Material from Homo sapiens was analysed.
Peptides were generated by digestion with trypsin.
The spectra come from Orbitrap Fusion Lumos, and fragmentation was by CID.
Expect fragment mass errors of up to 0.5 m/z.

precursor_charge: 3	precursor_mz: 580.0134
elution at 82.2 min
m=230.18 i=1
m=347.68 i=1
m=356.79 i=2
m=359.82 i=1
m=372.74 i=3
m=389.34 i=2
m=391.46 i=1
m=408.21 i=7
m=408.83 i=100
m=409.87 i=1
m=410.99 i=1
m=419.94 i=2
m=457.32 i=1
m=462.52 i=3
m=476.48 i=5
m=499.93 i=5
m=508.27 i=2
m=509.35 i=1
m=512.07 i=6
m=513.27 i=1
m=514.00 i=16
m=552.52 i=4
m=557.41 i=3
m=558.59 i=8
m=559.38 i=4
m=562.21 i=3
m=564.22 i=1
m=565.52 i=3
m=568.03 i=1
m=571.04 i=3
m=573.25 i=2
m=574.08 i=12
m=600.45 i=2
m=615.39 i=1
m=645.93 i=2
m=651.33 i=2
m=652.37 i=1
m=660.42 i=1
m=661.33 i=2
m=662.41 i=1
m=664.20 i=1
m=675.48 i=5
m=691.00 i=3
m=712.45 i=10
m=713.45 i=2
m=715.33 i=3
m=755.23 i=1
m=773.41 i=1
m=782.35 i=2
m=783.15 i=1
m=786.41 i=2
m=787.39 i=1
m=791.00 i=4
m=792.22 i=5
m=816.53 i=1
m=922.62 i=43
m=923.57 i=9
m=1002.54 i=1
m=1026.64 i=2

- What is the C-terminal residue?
  R, arginine.

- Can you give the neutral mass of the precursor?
  Using (m/z − 1.00728) × 3, the mass is 1737.018 Da.

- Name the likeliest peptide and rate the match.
  [+229.1629]-NK[+229.1629]DPIPPELTR - confident

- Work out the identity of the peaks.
  y3 +LTR = 389.34; y6 +PPE = 712.45; y6^2 = 356.79; y8 +PI = 922.62; b3^2 +[+229.1629]-NK[+229.1629]D = 408.83; b5 +PI = 1026.64; b5^2 = 514.00; b8^2 +PPE = 675.48; p-H2O^3 = 574.08; y6+i = 713.45; y8+i = 923.57

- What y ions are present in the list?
  y3, y6 and y8.